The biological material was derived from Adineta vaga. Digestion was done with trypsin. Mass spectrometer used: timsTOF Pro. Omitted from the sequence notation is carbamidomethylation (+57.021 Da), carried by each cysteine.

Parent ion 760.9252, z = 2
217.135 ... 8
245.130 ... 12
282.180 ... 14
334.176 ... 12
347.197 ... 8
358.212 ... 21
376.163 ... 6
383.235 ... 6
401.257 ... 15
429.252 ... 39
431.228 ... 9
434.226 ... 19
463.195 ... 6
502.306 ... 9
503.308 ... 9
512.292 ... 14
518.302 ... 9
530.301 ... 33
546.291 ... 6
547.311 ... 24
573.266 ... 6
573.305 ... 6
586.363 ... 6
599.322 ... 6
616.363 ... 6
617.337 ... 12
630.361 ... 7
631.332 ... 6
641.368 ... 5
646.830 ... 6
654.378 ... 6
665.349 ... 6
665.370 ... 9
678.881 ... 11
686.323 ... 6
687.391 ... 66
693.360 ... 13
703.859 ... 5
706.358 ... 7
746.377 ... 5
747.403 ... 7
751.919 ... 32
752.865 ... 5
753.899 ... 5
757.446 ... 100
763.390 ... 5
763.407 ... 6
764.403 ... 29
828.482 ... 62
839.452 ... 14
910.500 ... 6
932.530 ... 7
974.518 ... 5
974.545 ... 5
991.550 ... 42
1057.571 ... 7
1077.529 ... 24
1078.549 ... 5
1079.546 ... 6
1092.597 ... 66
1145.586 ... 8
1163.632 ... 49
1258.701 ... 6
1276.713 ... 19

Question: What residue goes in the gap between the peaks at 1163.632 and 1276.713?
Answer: It works out to 113.081, which fits leucine or isoleucine (L/I) (residue mass 113.084).

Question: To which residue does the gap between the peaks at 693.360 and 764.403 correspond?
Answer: The difference is 71.043, which corresponds to alanine (A), residue mass 71.037.

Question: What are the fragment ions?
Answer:
ion	m/z
y3	347.197
y4	434.226
y5	547.311
y7	757.446
y8	828.482
y9	991.550
y10	1092.597
y11	1163.632
y12	1276.713
y13++	687.391
b2	245.130
b3	358.212
b4	429.252
b5	530.301
b6	693.360
b7	764.403
b9	974.545
y9-NH3	974.518
y12-H2O	1258.701
y13-NH3++	678.881
b5-H2O	512.292
a2	217.135
a4	401.257
a5	502.306
a6	665.370
precursor-H2O++	751.919
int(PLA)	282.180
int(PLATY)	546.291

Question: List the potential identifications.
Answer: FPLATYAPIISAEK - very high, 99%

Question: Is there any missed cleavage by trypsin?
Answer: No, none.

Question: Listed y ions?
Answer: y3, y4, y5, y7, y8, y9, y10, y11, y12 and y13.

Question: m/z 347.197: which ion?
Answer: Peak at m/z 347.197, assigned y3: the last 3 residues (AEK), charge 1+.

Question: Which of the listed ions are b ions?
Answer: b2, b3, b4, b5, b6, b7 and b9.